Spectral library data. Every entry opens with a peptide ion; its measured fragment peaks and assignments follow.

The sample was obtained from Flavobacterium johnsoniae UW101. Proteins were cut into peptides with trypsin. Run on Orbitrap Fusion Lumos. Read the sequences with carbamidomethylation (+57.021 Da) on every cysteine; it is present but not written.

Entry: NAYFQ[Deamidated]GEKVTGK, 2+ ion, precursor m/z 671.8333
120.080	22	immonium F
120.733	5	?
121.704	4	?
127.183	5	?
129.102	36	y1-18
136.075	71	immonium Y
141.065	14	?
147.112	12	y1
158.092	59	a2
169.761	6	?
175.238	5	?
186.087	61	b2
204.134	22	y2
219.506	6	?
235.107	10	internal-AY
238.321	6	?
257.192	6	?
277.117	7	internal-FQ[Deamidated]
283.143	19	?
305.182	24	y3
328.405	7	?
349.150	78	b3
362.102	6	?
404.250	11	y4
497.763	12	y9^2
525.263	10	?
532.346	15	y5
570.783	10	y10-17^2
579.295	28	y10^2
620.306	10	?
663.329	22	?
690.346	11	?
692.150	8	?
718.406	53	y7
798.865	7	?
824.430	10	?
829.440	28	y8-18
847.449	70	y8
994.518	100	y9
1009.522	12	?
1116.483	10	?
1157.581	66	y10
Probability: 0.99

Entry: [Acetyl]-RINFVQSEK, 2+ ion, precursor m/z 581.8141
110.071	17	?
112.075	7	?
120.080	28	immonium F
129.102	74	y1-18
130.086	44	y1-17
140.081	7	?
147.107	7	?
147.112	91	y1
169.097	11	?
173.128	12	?
175.119	13	?
181.133	15	?
189.087	7	?
198.087	12	?
199.118	7	b1
199.180	14	?
209.128	11	?
235.108	7	?
240.134	11	?
247.594	8	?
255.145	17	?
258.144	40	y2-18
272.172	7	?
276.155	22	y2
279.627	7	?
310.140	7	?
312.204	7	b2
316.370	7	?
336.695	15	b5^2
345.139	10	internal-QSE
345.177	8	y3-18
363.187	56	y3
384.713	8	?
426.246	21	b3
469.217	9	?
473.234	12	y4-18
474.219	13	y4-17
486.105	7	?
491.246	24	y4
503.880	8	?
542.287	13	?
564.298	21	?
571.832	49	?
572.283	7	?
572.810	28	p-18^2
573.310	88	b4
573.803	14	?
644.386	31	a5
672.382	100	b5
676.350	12	?
737.381	16	y6
772.444	31	a6
800.440	79	b6
807.482	12	?
851.422	28	y7
859.477	31	a7
869.459	25	b7-18
887.471	43	b7
964.515	8	y8
965.516	11	?
988.519	61	a8
999.489	9	b8-17
1016.514	96	b8
1034.525	19	?
Probability: 0.90